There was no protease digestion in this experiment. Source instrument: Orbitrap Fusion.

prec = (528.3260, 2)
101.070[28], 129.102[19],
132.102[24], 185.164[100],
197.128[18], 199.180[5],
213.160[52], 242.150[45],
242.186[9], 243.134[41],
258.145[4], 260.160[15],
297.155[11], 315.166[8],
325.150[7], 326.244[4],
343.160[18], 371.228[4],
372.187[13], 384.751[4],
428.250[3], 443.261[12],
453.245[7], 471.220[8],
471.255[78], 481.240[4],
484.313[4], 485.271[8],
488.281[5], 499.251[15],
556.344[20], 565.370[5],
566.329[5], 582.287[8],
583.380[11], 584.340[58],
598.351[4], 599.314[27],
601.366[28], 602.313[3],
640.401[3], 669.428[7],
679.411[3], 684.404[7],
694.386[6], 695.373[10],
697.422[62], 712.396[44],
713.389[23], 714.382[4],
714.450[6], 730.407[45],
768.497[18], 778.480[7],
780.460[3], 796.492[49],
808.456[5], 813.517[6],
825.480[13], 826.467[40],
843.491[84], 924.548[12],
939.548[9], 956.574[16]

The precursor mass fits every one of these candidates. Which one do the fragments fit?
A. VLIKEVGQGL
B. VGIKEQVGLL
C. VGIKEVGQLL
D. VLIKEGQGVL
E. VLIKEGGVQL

E = VLIKEGGVQL. Counting the matched b and y ions gives 9 for A, 3 for B, 3 for C, 11 for D and 13 for E.

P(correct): 0.99
Ion assignments: {"132.102": "y1", "260.160": "y2", "602.313": "y6", "730.407": "y7", "843.491": "y8", "956.574": "y9", "213.160": "b2", "326.244": "b3", "583.380": "b5", "640.401": "b6", "697.422": "b7", "796.492": "b8", "924.548": "b9", "242.150": "y2-H2O", "243.134": "y2-NH3", "712.396": "y7-H2O", "825.480": "y8-H2O", "826.467": "y8-NH3", "939.548": "y9-NH3", "565.370": "b5-H2O", "679.411": "b7-H2O", "778.480": "b8-H2O", "185.164": "a2", "669.428": "a7", "768.497": "a8", "242.186": "internal IK", "258.145": "internal KE", "297.155": "internal KEG-H2O", "315.166": "internal KEG", "343.160": "internal EGGV", "371.228": "internal IKE", "372.187": "internal KEGG", "428.250": "internal IKEG", "484.313": "internal LIKE", "101.070": "immonium Q"}